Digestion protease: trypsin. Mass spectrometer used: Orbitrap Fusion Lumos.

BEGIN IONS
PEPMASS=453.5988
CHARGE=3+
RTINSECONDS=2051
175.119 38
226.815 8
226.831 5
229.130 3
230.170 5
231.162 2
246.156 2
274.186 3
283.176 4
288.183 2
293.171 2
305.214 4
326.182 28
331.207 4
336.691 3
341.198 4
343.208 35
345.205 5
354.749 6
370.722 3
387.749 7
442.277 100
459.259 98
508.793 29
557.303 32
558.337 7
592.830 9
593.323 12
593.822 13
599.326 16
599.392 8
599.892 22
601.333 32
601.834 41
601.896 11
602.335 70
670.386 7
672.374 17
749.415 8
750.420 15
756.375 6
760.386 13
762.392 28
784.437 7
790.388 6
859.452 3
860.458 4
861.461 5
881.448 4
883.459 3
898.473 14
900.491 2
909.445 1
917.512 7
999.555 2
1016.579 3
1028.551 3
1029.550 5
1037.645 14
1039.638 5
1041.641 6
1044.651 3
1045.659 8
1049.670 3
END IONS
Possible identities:
  [TMTpro]-RNNIDVPAR, 99%
PTMs: a TMTpro tag on the N-terminus
Molecular formula: C51[13C]7H100N18[15N]2O17
Theoretical neutral mass: 1357.7751 Da
Error: -0.4 ppm
Share of listed intensity explained: 51%
Cleavages seen: 8 of 8
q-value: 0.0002
Assigned peaks:
  175.119 y1
  229.130 y2-NH3
  231.162 b1++
  246.156 y2
  288.183 b2++
  305.214 tag ion
  326.182 y3-NH3
  336.691 b3-NH3++
  343.208 y3
  345.205 b3++
  442.277 y4
  459.259 b5++
  508.793 b6++
  557.303 y5
  670.386 y6
  672.374 b3-NH3
  784.437 y7
  881.448 y8-NH3
  898.473 y8
  900.491 b5-NH3
  917.512 b5
  999.555 b6-NH3
  1016.579 b6